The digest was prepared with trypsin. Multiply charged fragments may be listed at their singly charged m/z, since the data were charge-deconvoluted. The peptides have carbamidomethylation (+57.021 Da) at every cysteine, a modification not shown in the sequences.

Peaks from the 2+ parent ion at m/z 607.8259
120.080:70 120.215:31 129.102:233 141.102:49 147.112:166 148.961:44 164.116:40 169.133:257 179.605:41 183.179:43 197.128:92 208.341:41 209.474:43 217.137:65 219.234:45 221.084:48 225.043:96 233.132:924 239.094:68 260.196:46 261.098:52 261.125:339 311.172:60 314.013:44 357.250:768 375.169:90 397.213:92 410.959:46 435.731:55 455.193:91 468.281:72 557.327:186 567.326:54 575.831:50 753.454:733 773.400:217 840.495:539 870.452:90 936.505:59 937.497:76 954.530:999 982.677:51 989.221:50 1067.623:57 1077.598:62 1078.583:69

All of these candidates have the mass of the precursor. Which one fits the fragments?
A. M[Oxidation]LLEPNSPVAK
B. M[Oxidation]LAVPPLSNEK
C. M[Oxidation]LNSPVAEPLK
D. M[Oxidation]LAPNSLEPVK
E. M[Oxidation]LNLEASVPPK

Answer: C (M[Oxidation]LNSPVAEPLK). Matched fragment ions of the b and y series: 4 for A, 4 for B, 10 for C, 4 for D and 6 for E.

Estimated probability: 99%
Interpreted peaks: y1-H2O 129.102, y1 147.112, b2-CH4SO 197.128, a2 233.132, y2 260.196, b2 261.125, b3-CH4SO 311.172, y3 357.250, b3 375.169, y4-H2O 468.281, y5 557.327, y7 753.454, y8 840.495, y9-H2O 936.505, y9-NH3 937.497, y9 954.530, y10 1067.623